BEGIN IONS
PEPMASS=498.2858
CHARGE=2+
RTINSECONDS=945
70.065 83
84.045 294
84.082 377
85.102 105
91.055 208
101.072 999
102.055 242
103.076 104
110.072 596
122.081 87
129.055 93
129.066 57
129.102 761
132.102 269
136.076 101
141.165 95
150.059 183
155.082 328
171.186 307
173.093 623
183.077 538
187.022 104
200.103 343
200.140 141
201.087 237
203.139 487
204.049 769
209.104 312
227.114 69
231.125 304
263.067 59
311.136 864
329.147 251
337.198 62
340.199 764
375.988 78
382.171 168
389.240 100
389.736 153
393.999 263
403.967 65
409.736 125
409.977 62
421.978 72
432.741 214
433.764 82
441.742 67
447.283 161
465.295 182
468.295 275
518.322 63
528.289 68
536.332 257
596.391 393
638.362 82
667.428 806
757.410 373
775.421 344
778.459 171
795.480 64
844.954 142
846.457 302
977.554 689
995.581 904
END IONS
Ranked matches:
* EAQAKKHAL (confident, 99%)
Modified residues: none; Chemical formula: C43H74N14O13; Calculated mass: 994.5560 Da; Precursor error: +1.1 ppm; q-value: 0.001; Neutral mass: 994.557 Da; Residues the ladder does not order: none
Marked peaks: 101.072 imm(Q), 311.136 b3-H2O, 667.428 y6, 340.199 y3, 173.093 a2, 110.072 imm(H), 183.077 b2-H2O, 203.139 y2, 596.391 y5, 84.082 imm(K-NH3), 775.421 b7-H2O, 200.103 int(AQ), 209.104 int(HA), 846.457 b8-H2O, 84.045 imm(E-H2O), 468.295 y4, 132.102 y1, 329.147 b3, 102.055 a1, 201.087 b2, 432.741 b8 2+, 465.295 int(AKKH), 778.459 y7-NH3, 382.171 b4-H2O, 389.736 y7-NH3 2+, 200.140 int(AK), 433.764 y8 2+, 638.362 b6-H2O, 795.480 y7, 337.198 int(KHA)

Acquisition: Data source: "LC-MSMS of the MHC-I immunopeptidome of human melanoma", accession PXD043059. The sample material stems from Homo sapiens. Experimental condition: extract: MHC class I immunoprecipitated peptides. Peptides analyzed as is, no protease digest. Instrument = orbitrap.